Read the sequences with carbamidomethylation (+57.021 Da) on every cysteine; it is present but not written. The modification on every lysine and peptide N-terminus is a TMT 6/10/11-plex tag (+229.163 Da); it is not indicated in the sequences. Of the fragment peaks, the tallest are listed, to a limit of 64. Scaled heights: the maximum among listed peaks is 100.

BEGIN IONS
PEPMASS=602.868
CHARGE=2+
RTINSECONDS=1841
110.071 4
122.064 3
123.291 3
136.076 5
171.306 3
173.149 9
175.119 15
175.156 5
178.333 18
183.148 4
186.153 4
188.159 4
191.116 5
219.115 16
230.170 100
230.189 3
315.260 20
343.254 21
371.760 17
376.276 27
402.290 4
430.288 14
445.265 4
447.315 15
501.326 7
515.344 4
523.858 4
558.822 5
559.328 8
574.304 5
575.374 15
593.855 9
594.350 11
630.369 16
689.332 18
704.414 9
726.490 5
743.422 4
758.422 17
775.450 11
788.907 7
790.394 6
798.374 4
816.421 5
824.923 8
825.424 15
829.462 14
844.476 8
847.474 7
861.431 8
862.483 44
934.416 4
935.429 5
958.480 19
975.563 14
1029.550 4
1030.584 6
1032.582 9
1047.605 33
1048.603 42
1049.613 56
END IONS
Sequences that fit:
#1 LSAEQAK: 99%
Mods: only the fixed ones; Chemical formula: C47[13C]8H95N11[15N]2O16; Explained intensity: 46%; Cleavages seen: 6 of 6; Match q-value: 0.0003; Stretches of unproven order: none
Assignments: {"230.170": "cleaved tag", "315.260": "a1", "343.254": "b1", "376.276": "y1", "402.290": "a2", "430.288": "b2", "447.315": "y2", "501.326": "b3", "575.374": "y3", "593.855": "parent-H2O 2+", "594.350": "parent-NH3 2+", "630.369": "b4", "704.414": "y4", "758.422": "b5", "775.450": "y5", "829.462": "b6", "844.476": "y6-H2O", "862.483": "y6"}

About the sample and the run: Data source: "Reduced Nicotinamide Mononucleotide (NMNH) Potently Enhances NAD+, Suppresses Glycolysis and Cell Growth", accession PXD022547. The sample originates from Homo sapiens. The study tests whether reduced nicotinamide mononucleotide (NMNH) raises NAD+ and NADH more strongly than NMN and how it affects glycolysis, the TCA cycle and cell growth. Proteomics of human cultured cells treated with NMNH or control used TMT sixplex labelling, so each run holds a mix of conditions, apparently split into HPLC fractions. Conditions of this sample: material: cultured cells. enzyme=trypsin. Measured on Orbitrap Fusion Lumos (HCD).